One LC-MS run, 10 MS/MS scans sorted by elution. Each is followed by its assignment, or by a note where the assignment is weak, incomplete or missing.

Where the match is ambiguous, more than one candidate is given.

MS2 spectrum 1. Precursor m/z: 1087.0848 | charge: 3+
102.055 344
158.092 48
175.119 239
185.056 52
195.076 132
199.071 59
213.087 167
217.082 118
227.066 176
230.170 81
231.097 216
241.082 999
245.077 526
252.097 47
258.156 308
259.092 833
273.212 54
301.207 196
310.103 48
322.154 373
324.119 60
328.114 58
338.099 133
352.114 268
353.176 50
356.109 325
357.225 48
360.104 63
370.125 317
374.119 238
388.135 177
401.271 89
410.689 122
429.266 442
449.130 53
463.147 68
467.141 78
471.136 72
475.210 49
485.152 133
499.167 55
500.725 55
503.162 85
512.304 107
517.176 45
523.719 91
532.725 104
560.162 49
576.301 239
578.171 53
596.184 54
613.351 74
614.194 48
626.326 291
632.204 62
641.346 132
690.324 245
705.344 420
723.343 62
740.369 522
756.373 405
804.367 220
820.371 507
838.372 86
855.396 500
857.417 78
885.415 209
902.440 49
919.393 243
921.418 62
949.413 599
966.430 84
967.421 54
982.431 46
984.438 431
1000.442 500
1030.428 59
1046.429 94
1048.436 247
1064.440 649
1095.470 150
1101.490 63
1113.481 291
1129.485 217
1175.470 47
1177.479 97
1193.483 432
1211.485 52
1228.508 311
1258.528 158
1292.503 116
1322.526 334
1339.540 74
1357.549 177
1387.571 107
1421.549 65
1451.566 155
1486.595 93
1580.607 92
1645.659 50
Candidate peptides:
  [+229.1629]-AQMEDEDEEEEEEEDEEDNMS[-18.0106]TVMR [very weak, 25%]
  [+229.1629]-AQMEDEDEEEEEEEDEEDNMST[-18.0106]VMR [very weak, 10%]
Peaks accounted for (first sequence):
m/z 102.055: imm. E
m/z 158.092: y1-NH3
m/z 175.119: y1
m/z 230.170: tag ion
m/z 273.212: a1
m/z 301.207: b1
m/z 401.271: a2
m/z 410.689: y7++
m/z 429.266: b2
m/z 523.719: y9-H2O++
m/z 532.725: y9++
m/z 804.367: b5
m/z 820.371: y7
m/z 1030.428: b7-H2O
m/z 1046.429: y9-H2O
m/z 1048.436: b7
m/z 1064.440: y9
m/z 1175.470: y10-H2O
m/z 1177.479: b8
m/z 1193.483: y10

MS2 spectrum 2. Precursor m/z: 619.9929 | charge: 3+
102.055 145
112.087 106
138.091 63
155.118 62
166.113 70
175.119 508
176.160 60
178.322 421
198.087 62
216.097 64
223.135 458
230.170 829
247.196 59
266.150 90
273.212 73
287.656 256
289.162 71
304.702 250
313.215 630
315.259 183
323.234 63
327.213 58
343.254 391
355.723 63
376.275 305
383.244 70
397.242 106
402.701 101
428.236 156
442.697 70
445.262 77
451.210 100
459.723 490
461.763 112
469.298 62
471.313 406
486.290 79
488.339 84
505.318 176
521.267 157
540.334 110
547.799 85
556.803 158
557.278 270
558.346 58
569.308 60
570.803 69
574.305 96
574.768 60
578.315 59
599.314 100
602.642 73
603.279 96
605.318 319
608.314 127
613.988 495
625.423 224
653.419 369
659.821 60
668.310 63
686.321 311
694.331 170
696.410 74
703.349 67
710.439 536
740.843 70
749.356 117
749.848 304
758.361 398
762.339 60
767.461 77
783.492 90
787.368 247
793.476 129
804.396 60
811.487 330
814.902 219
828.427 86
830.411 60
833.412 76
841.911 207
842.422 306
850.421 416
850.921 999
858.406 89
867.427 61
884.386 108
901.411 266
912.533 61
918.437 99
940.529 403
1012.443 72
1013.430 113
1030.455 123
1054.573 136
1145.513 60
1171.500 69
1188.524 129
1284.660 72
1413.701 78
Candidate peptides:
  [+229.1629]-LQS[-18.0106]IGTENTEENRR [strong, 90%]
PTMs: a TMT 6/10/11-plex tag on the N-terminus and dehydration on S3
Peaks accounted for:
m/z 102.055: imm. E
m/z 112.087: imm. R-NH3
m/z 166.113: y2++
m/z 175.119: y1
m/z 198.087: int. QS[-18.0106]
m/z 216.097: int. NT
m/z 223.135: y3++
m/z 230.170: tag ion
m/z 287.656: y4++
m/z 315.259: a1
m/z 343.254: b1
m/z 402.701: y6++
m/z 428.236: y3-NH3
m/z 445.262: y3
m/z 451.210: y7-NH3++
m/z 459.723: y7++
m/z 471.313: b2
m/z 540.334: b3
m/z 557.278: y4-NH3
m/z 574.305: y4
m/z 574.768: y9++
m/z 603.279: y10++
m/z 613.988: p-H2O+++
m/z 625.423: a4
m/z 653.419: b4
m/z 659.821: y11++
m/z 686.321: y5-NH3
m/z 694.331: y12++
m/z 703.349: y5
m/z 710.439: b5
m/z 749.356: y13-H2O++
m/z 749.848: y13-NH3++
m/z 758.361: y13++
m/z 783.492: a6
m/z 787.368: y6-NH3
m/z 793.476: b6-H2O
m/z 804.396: y6
m/z 811.487: b6
m/z 842.422: b13++
m/z 901.411: y7-NH3
m/z 912.533: a7
m/z 918.437: y7
m/z 940.529: b7
m/z 1030.455: y8-NH3
m/z 1054.573: b8
m/z 1188.524: y10-NH3
m/z 1284.660: b10
m/z 1413.701: b11

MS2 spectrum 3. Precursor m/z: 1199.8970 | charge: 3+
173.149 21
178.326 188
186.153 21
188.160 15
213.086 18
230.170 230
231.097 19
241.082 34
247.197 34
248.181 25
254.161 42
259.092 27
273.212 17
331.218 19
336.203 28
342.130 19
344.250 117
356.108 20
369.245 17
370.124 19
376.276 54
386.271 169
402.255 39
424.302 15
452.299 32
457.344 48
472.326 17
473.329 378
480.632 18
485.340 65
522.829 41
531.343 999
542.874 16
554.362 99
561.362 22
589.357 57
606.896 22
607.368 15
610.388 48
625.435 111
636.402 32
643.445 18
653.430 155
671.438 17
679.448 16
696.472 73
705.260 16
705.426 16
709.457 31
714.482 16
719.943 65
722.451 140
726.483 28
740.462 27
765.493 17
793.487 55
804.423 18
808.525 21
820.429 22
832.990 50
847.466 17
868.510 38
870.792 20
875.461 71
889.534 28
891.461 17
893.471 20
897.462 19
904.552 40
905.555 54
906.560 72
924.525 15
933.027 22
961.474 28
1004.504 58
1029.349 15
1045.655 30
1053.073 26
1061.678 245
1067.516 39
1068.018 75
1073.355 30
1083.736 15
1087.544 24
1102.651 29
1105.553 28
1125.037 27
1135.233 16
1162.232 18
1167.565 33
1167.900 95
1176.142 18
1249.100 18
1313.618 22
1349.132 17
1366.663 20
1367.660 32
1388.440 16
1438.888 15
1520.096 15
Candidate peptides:
  [+229.1629]-RVSVC[+45.9877]AET[+79.9663]FNPDEEEEDNDPRVVHPK[+229.1629] at M+2 [strong, 90%]
  [+229.1629]-RVS[+79.9663]VC[+45.9877]AETFNPDEEEEDNDPRVVHPK[+229.1629] at M+2 [very weak, 5%]
PTMs: a TMT 6/10/11-plex tag on the N-terminus, methylthio (MMTS) blocking on C5, phosphorylation on T8 and a TMT 6/10/11-plex tag on K26
Protein: cAMP-dependent protein kinase type II-alpha regulatory subunit (Prkar2a, P12367)
Protein's organism: Mus musculus
Peaks accounted for (first sequence):
m/z 213.086: int. PD
m/z 230.170: tag ion
m/z 231.097: int. EE-CO
m/z 241.082: int. EE-H2O
m/z 254.161: int. PR
m/z 259.092: int. EE
m/z 336.203: int. VVH
m/z 342.130: int. PDE
m/z 376.276: y1
m/z 386.271: b1
m/z 452.299: int. PRVV
m/z 457.344: a2
m/z 473.329: y2
m/z 485.340: b2
m/z 522.829: y7-NH3++
m/z 531.343: y7++
m/z 554.362: b3-H2O
m/z 589.357: int. PRVVH
m/z 610.388: y3
m/z 643.445: a4
m/z 653.430: b4-H2O
m/z 671.438: b4
m/z 709.457: y4
m/z 808.525: y5
m/z 961.474: y14++
m/z 1061.678: y7
m/z 1067.516: y16++
m/z 1068.018: y16++ 13C

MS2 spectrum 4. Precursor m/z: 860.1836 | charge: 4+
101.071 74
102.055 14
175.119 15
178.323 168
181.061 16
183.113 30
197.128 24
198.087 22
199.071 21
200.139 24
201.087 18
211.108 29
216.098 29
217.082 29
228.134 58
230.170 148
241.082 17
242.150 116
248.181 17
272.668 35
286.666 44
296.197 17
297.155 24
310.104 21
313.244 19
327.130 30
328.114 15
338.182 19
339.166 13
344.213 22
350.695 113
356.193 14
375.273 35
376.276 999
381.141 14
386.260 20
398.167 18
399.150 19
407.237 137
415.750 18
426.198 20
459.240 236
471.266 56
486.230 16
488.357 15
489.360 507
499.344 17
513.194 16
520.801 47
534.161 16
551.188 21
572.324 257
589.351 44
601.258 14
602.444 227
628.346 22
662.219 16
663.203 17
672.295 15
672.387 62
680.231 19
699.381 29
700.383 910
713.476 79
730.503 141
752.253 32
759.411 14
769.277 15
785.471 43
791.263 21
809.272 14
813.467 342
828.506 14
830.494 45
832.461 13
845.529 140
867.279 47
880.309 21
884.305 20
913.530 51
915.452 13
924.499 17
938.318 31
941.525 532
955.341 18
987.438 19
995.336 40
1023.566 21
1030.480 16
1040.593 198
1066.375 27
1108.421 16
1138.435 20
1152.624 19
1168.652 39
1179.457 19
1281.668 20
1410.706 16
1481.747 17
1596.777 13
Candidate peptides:
  [+229.1629]-NDLQLQVQSEADSLADAEERC[+47.9847]DQLIK[+229.1629] [strong, 85%]
PTMs: a TMT 6/10/11-plex tag on the N-terminus, trioxidation on C21 and a TMT 6/10/11-plex tag on K26
Protein: Myosin-1 (Myh1, Q5SX40)
Protein's organism: Mus musculus
Peaks accounted for:
m/z 101.071: imm. Q
m/z 102.055: imm. E
m/z 198.087: int. QS-H2O
m/z 199.071: int. SE-H2O
m/z 200.139: int. QV-CO
m/z 201.087: int. EA
m/z 216.098: int. QS
m/z 217.082: int. SE
m/z 228.134: int. QV
m/z 230.170: tag ion
m/z 242.150: int. LQ
m/z 344.213: b1
m/z 356.193: int. QVQ
m/z 376.276: y1
m/z 459.240: b2
m/z 486.230: int. AEER
m/z 489.360: y2
m/z 551.188: int. RC[+47.9847]DQ
m/z 572.324: b3
m/z 602.444: y3
m/z 672.387: a4
m/z 700.383: b4
m/z 713.476: y4-NH3
m/z 730.503: y4
m/z 785.471: a5
m/z 813.467: b5
m/z 828.506: y5-NH3
m/z 845.529: y5
m/z 913.530: a6
m/z 924.499: b6-NH3
m/z 941.525: b6
m/z 1023.566: b7-NH3
m/z 1040.593: b7
m/z 1152.624: y7
m/z 1168.652: b8
m/z 1281.668: y8
m/z 1410.706: y9
m/z 1481.747: y10
m/z 1596.777: y11

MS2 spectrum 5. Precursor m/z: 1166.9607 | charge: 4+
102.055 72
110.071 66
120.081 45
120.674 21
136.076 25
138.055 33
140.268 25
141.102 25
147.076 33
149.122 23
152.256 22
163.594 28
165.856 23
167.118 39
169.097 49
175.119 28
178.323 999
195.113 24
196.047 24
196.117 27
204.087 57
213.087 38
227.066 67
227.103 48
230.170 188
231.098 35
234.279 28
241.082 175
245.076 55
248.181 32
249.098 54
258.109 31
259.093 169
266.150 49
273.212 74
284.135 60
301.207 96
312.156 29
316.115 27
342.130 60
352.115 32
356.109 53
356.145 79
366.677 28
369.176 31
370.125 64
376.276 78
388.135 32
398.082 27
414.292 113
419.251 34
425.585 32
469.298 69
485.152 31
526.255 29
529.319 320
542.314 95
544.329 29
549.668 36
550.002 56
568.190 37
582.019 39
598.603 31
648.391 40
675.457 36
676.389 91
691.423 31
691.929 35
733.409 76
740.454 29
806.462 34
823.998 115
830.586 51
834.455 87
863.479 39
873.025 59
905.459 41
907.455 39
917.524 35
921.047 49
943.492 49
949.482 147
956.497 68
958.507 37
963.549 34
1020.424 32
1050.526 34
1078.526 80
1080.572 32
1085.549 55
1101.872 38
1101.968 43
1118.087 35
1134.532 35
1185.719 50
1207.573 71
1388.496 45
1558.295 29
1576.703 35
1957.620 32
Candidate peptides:
  [+229.1629]-AIDFGTDEEEEEEEFTEEEADEEEGVT[+79.9663]T[+79.9663]EGK[+229.1629]EEHQ at M+1 [weak, 40%]
  [+229.1629]-AIDFGTDEEEEEEEFT[+79.9663]EEEADEEEGVTT[+79.9663]EGK[+229.1629]EEHQ at M+1 [very weak, 25%]
  [+229.1629]-AIDFGTDEEEEEEEFT[+79.9663]EEEADEEEGVT[+79.9663]TEGK[+229.1629]EEHQ at M+1 [very weak, 25%]
Protein: RING-type E3 ubiquitin transferase (Trim63, F8VPZ1)
Protein's organism: Mus musculus
Peaks accounted for (first sequence):
m/z 102.055: imm. E
m/z 110.071: imm. H
m/z 120.081: imm. F
m/z 147.076: y1
m/z 230.170: tag ion
m/z 273.212: a1
m/z 284.135: y2
m/z 301.207: b1
m/z 316.115: int. EAD
m/z 370.125: int. EEE-H2O
m/z 388.135: int. EEE
m/z 414.292: b2
m/z 529.319: b3
m/z 544.329: int. EGK[+229.1629]
m/z 648.391: a4
m/z 676.389: b4
m/z 733.409: b5
m/z 806.462: a6
m/z 834.455: b6
m/z 949.482: b7
m/z 956.497: y6
m/z 1050.526: a8
m/z 1078.526: b8
m/z 1085.549: y7
m/z 1207.573: b9

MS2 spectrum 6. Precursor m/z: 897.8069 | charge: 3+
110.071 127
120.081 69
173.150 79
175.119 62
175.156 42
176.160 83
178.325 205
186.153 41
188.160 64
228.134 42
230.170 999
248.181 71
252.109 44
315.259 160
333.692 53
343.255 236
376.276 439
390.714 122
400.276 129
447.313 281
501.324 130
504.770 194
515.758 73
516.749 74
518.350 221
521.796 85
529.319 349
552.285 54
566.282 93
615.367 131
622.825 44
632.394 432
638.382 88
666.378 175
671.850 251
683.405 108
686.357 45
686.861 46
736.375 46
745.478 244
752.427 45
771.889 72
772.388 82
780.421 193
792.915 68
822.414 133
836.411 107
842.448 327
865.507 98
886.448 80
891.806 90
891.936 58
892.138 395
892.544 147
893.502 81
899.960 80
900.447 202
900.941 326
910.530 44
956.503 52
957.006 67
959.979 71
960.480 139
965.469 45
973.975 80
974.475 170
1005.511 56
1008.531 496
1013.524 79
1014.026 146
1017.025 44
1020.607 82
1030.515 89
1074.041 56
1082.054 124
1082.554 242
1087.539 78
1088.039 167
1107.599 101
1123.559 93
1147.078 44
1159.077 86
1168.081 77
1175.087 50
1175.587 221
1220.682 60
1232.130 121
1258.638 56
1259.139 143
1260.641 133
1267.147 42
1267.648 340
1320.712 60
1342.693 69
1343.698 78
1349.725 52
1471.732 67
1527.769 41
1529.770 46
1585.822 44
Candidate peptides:
  [+229.1629]-LGEHNIDVLEGNEQFINAAK[+229.1629] with a sodium ion in place of a proton (+21.982 Da) (unlocalised) [strong, 90%]
Protein: Trypsin (P00761)
Protein's organism: Sus scrofa
Peaks accounted for:
m/z 110.071: imm. H
m/z 120.081: imm. F
m/z 228.134: int. NI
m/z 230.170: tag ion
m/z 252.109: int. HN
m/z 315.259: a1
m/z 333.692: b4++
m/z 343.255: b1
m/z 376.276: y1
m/z 390.714: b5++
m/z 400.276: b2
m/z 447.313: y2
m/z 501.324: a3
m/z 504.770: b7++
m/z 518.350: y3
m/z 529.319: b3
m/z 615.367: y4-NH3
m/z 632.394: y4
m/z 638.382: a4
m/z 666.378: b4
m/z 671.850: y10++
m/z 736.375: y11++
m/z 745.478: y5
m/z 752.427: a5
m/z 780.421: b5
m/z 792.915: y12++
m/z 836.411: b13++
m/z 842.448: y13++
m/z 865.507: a6
m/z 891.806: p-H2O+++
m/z 892.138: p-NH3+++
m/z 892.544: y6
m/z 893.502: b6
m/z 899.960: y14++
m/z 900.447: b14++
m/z 900.941: b14++ 13C
m/z 956.503: y15++
m/z 957.006: y15++ 13C
m/z 965.469: b15-NH3++
m/z 973.975: b15++
m/z 974.475: b15++ 13C
m/z 1008.531: b7
m/z 1013.524: y16++
m/z 1014.026: y16++ 13C
m/z 1020.607: y7
m/z 1030.515: b16++
m/z 1082.054: y17++
m/z 1082.554: y17++ 13C
m/z 1087.539: b17++
m/z 1088.039: b17++ 13C
m/z 1107.599: b8
m/z 1175.087: y19++
m/z 1220.682: b9
m/z 1342.693: y10
m/z 1343.698: y10 13C
m/z 1349.725: b10
m/z 1471.732: y11

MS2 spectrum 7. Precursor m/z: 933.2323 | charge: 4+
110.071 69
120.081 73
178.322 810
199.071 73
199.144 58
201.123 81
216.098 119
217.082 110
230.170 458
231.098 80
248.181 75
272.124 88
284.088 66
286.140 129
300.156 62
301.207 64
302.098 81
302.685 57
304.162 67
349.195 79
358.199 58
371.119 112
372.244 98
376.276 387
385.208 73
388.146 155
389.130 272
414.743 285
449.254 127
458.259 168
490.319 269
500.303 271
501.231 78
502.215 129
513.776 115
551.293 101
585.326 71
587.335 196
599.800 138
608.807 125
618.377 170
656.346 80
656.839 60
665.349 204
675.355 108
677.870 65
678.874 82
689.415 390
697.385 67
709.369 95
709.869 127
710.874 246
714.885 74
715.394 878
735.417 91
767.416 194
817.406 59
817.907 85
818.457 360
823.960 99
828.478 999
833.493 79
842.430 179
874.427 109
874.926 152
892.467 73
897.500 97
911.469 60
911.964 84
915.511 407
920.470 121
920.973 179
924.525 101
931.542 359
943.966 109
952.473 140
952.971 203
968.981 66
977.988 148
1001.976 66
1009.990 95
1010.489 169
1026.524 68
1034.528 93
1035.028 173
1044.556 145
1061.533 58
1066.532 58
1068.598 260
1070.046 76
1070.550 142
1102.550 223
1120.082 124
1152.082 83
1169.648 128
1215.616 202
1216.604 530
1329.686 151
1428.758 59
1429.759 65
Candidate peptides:
  [+229.1629]-AAQSQLSQ[+0.9840]GDLVVAIDGVNTDTM[+15.9949]THLEAQNK[+229.1629] [very strong, 99%]
PTMs: a TMT 6/10/11-plex tag on the N-terminus, deamidation on Q8, oxidation on M23 and a TMT 6/10/11-plex tag on K31
Protein: LIM domain-binding protein 3 (Ldb3, Q9JKS4)
Protein's organism: Mus musculus
Peaks accounted for:
m/z 110.071: imm. H
m/z 199.071: int. SQ[+0.9840]-H2O
m/z 199.144: int. VV
m/z 201.123: int. LS
m/z 216.098: int. QS
m/z 217.082: int. SQ[+0.9840]
m/z 230.170: tag ion
m/z 272.124: int. DGV
m/z 286.140: int. GDL
m/z 300.156: int. AID
m/z 301.207: b1
m/z 302.098: int. Q[+0.9840]GD
m/z 372.244: b2
m/z 376.276: y1
m/z 385.208: int. GDLV
m/z 389.130: int. SQ[+0.9840]GD
m/z 490.319: y2
m/z 500.303: b3
m/z 585.326: y8++
m/z 587.335: b4
m/z 618.377: y3
m/z 689.415: y4
m/z 697.385: b5-H2O
m/z 709.369: y10++
m/z 709.869: y10++ 13C
m/z 715.394: b5
m/z 817.406: y12++
m/z 817.907: y12++ 13C
m/z 818.457: y5
m/z 828.478: b6
m/z 842.430: y13-CH4SO++
m/z 874.427: y13++
m/z 874.926: y13++ 13C
m/z 897.500: b7-H2O
m/z 915.511: b7
m/z 920.470: y15-CH4SO++
m/z 920.973: y15-CH4SO++ 13C
m/z 931.542: y6
m/z 943.966: y15-NH3++
m/z 952.473: y15++
m/z 952.971: y15++ 13C
m/z 977.988: y16-CH4SO++
m/z 1009.990: y16++
m/z 1010.489: y16++ 13C
m/z 1034.528: y17-CH4SO++
m/z 1035.028: y17-CH4SO++ 13C
m/z 1044.556: b8
m/z 1066.532: y17++
m/z 1068.598: y7
m/z 1169.648: y8
m/z 1216.604: b10
m/z 1329.686: b11
m/z 1428.758: b12
m/z 1429.759: b12 13C

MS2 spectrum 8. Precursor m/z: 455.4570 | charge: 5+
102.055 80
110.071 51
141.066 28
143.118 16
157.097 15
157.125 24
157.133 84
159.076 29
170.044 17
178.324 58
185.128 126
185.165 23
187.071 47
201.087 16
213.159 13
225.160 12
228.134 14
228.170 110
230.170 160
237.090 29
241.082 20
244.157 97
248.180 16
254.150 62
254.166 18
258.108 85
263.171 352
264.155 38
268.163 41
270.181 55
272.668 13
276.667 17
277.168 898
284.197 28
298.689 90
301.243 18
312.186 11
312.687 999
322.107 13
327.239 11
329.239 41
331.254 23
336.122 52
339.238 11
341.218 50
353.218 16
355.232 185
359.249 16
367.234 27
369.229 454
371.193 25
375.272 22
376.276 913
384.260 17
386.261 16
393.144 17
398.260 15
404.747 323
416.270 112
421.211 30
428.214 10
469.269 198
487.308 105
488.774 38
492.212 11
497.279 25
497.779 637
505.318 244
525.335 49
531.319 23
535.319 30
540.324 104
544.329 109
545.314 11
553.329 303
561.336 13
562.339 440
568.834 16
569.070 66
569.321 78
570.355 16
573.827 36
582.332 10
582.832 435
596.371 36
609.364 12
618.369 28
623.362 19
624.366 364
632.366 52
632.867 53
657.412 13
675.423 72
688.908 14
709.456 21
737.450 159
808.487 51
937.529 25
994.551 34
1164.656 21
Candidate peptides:
  [+229.1629]-VSHALAEGLGVIAC[+45.9877]IGEK[+229.1629] at M+2 [very strong, 99%]
PTMs: a TMT 6/10/11-plex tag on the N-terminus, methylthio (MMTS) blocking on C14 and a TMT 6/10/11-plex tag on K18
Protein: Triosephosphate isomerase (Tpi1, P17751)
Protein's organism: Mus musculus
Peaks accounted for:
m/z 102.055: imm. E
m/z 110.071: imm. H
m/z 157.097: int. GV
m/z 157.133: int. AL-CO
m/z 159.076: int. EG-CO
m/z 185.128: int. AL
m/z 185.165: int. VI-CO
m/z 187.071: int. EG
m/z 201.087: int. AE
m/z 213.159: int. VI
m/z 228.134: int. GLG
m/z 230.170: tag ion
m/z 244.157: y2-H2O++
m/z 258.108: int. AEG
m/z 268.163: b3-H2O++
m/z 270.181: int. LGV
m/z 272.668: y3-H2O++
m/z 277.168: b3++
m/z 284.197: int. VIA
m/z 301.243: a1
m/z 312.687: b4++
m/z 329.239: b1
m/z 341.218: int. GVIA
m/z 359.249: y1-NH3
m/z 369.229: b5++
m/z 371.193: int. LAEG
m/z 376.276: y1
m/z 398.260: b2-H2O
m/z 404.747: b6++
m/z 416.270: b2
m/z 469.269: b7++
m/z 487.308: y2-H2O
m/z 488.774: b8-H2O++
m/z 497.779: b8++
m/z 505.318: y2
m/z 525.335: a3
m/z 535.319: b3-H2O
m/z 544.329: y3-H2O
m/z 545.314: y3-NH3
m/z 553.329: b3
m/z 562.339: y3
m/z 573.827: b10-H2O++
m/z 582.832: b10++
m/z 596.371: a4
m/z 623.362: b11-H2O++
m/z 624.366: b4
m/z 632.366: b11++
m/z 632.867: b11++ 13C
m/z 657.412: y4-H2O
m/z 675.423: y4
m/z 688.908: b12++
m/z 709.456: a5
m/z 737.450: b5
m/z 808.487: b6
m/z 937.529: b7
m/z 994.551: b8
m/z 1164.656: b10

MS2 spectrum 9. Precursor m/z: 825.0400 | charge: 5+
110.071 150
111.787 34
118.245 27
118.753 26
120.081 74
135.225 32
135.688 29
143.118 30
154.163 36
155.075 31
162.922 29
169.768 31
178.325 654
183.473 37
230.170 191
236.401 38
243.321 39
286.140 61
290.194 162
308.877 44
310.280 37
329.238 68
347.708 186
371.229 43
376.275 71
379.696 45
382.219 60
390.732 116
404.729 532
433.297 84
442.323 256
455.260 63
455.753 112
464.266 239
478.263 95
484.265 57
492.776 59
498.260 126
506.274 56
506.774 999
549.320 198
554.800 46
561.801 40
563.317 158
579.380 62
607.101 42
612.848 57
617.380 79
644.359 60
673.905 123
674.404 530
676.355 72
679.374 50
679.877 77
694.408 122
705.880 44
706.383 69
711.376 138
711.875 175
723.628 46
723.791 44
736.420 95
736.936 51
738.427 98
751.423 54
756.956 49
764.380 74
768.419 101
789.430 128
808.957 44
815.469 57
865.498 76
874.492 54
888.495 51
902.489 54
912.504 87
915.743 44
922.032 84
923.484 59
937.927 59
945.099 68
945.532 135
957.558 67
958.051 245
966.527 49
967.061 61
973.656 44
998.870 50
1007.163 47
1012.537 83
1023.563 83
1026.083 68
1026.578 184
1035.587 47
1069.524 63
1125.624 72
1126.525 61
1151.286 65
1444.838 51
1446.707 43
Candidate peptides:
  [+229.1629]-VIHDNFGIVEGLM[+15.9949]TTVHAIT[+79.9663]ATQK[+229.1629]TVDGPSGK[+229.1629] at M+1 [weak, 40%]
  [+229.1629]-VIHDNFGIVEGLM[+15.9949]TTVHAITATQK[+229.1629]T[+79.9663]VDGPSGK[+229.1629] at M+1 [very weak, 30%]
  [+229.1629]-VIHDNFGIVEGLM[+15.9949]TTVHAITAT[+79.9663]QK[+229.1629]TVDGPSGK[+229.1629] at M+1 [very weak, 25%]
Peaks accounted for (first sequence):
m/z 110.071: imm. H
m/z 120.081: imm. F
m/z 230.170: tag ion
m/z 286.140: int. VEG
m/z 290.194: b3++
m/z 329.238: b1
m/z 347.708: b4++
m/z 376.275: y1
m/z 404.729: b5++
m/z 433.297: y2
m/z 442.323: b2
m/z 478.263: b6++
m/z 498.260: b7-NH3++
m/z 506.774: b7++
m/z 554.800: b8-NH3++
m/z 563.317: b8++
m/z 579.380: b3
m/z 612.848: b9++
m/z 617.380: y4
m/z 673.905: y9++
m/z 674.404: y5
m/z 694.408: b4
m/z 705.880: b11++
m/z 706.383: b11++ 13C
m/z 789.430: y6
m/z 815.469: y12-NH3++
m/z 865.498: y13-H3PO4++
m/z 888.495: y7
m/z 922.032: y14-H3PO4++
m/z 957.558: y15-H3PO4++
m/z 1012.537: b7
m/z 1026.083: y16-H3PO4++
m/z 1026.578: y16-H3PO4++ 13C
m/z 1125.624: b8

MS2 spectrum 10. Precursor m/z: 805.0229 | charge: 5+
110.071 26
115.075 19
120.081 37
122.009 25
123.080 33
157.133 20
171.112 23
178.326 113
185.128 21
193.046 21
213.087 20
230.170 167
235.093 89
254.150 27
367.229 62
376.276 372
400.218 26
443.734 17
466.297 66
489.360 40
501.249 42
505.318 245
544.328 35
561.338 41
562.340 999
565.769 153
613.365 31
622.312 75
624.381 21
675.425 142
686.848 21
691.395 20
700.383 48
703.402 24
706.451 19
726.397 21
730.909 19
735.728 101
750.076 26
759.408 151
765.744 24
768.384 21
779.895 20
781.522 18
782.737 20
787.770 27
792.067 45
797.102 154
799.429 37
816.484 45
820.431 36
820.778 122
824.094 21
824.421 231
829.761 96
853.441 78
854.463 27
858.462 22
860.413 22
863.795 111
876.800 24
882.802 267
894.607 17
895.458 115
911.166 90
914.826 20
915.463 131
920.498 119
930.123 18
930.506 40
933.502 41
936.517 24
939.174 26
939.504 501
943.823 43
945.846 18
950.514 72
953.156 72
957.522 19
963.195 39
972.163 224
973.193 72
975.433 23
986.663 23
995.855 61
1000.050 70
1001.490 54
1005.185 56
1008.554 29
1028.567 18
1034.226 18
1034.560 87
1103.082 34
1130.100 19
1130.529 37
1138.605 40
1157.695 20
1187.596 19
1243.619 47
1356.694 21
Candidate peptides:
  [+229.1629]-HVFGESDELIGQ[+0.9840]K[+229.1629]VS[+79.9663]HALAEGLGVIAC[+45.9877]IGEK[+229.1629] [strong, 90%]
PTMs: a TMT 6/10/11-plex tag on the N-terminus, deamidation on Q12, a TMT 6/10/11-plex tag on K13, phosphorylation on S15, methylthio (MMTS) blocking on C27 and a TMT 6/10/11-plex tag on K31
Protein: Triosephosphate isomerase (Tpi1, P17751)
Protein's organism: Mus musculus
Peaks accounted for:
m/z 110.071: imm. H
m/z 120.081: imm. F
m/z 157.133: int. AL-CO
m/z 171.112: int. IG
m/z 185.128: int. AL
m/z 230.170: tag ion
m/z 367.229: b1
m/z 376.276: y1
m/z 400.218: b5++
m/z 443.734: b6++
m/z 466.297: b2
m/z 501.249: b7++
m/z 505.318: y2
m/z 544.328: y3-H2O
m/z 562.340: y3
m/z 565.769: b8++
m/z 613.365: b3
m/z 622.312: b9++
m/z 675.425: y4
m/z 768.384: b16+++
m/z 792.067: b17+++
m/z 799.429: b5
m/z 824.421: y5
m/z 829.761: b18+++
m/z 853.441: b19+++
m/z 895.458: y6
m/z 915.463: b21+++
m/z 950.514: b13++
m/z 953.156: b22+++
m/z 972.163: b23+++
m/z 1000.050: b14++
m/z 1001.490: b7
m/z 1005.185: b24+++
m/z 1034.560: b15-H3PO4++
m/z 1103.082: b16-H3PO4++
m/z 1130.529: b8
m/z 1138.605: b17-H3PO4++
m/z 1187.596: b17++
m/z 1243.619: b9
m/z 1356.694: b10

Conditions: The sample was taken from Mus musculus. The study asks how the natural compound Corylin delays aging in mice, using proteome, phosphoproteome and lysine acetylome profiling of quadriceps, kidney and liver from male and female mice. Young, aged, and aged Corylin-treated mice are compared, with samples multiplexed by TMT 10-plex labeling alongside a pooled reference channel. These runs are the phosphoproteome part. Experimental condition: strain: C57BL/6J; material: quadriceps muscle; extract: TiO2 phosphopeptide enrichment (acetyl-lysine flow-through); sex: male; mixed groups: young, aged, aged + Corylin, pooled reference. Protease used: trypsin. The experiment used Orbitrap Fusion Lumos as its mass spectrometer.